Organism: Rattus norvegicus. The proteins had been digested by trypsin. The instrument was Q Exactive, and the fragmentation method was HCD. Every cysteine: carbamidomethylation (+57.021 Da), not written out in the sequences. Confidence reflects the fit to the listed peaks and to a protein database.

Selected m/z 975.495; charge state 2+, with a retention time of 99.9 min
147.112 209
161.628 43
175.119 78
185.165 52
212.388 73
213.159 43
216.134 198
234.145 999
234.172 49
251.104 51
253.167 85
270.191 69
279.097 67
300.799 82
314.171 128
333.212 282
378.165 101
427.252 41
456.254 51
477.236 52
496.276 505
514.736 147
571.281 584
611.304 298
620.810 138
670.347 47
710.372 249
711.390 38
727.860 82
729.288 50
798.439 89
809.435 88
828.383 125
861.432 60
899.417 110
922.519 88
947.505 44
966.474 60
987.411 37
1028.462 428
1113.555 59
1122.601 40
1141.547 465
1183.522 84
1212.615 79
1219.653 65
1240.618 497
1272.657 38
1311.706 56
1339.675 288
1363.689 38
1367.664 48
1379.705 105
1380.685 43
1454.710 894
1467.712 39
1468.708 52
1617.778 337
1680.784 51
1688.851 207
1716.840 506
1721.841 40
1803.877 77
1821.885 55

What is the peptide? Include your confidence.
LRGEDQEAELVVDYVSK
How sure: high

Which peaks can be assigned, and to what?
147.112 (y1); 234.145 (y2); 333.212 (y3); 496.276 (y4); 611.304 (y5); 710.372 (y6); 809.435 (y7); 922.519 (y8); 1122.601 (y10); 1379.705 (y12); 1680.784 (y15); 270.191 (b2); 456.254 (b4); 571.281 (b5); 828.383 (b7); 899.417 (b8); 1028.462 (b9); 514.736 (b9^2); 1141.547 (b10); 1240.618 (b11); 620.810 (b11^2); 1339.675 (b12); 670.347 (b12^2); 1454.710 (b13); 727.860 (b13^2); 1617.778 (b14); 1716.840 (b15); 1803.877 (b16); 216.134 (y2-H2O); 253.167 (b2-NH3); 1113.555 (a10); 1212.615 (a11); 1688.851 (a15); 966.474 (prec-H2O^2); 185.165 (int. LV-CO); 213.159 (int. LV); 251.104 (int. DY-CO); 279.097 (int. DY); 314.171 (int. AEL); 378.165 (int. VDY); 427.252 (int. LVVD); 477.236 (int. VVDY)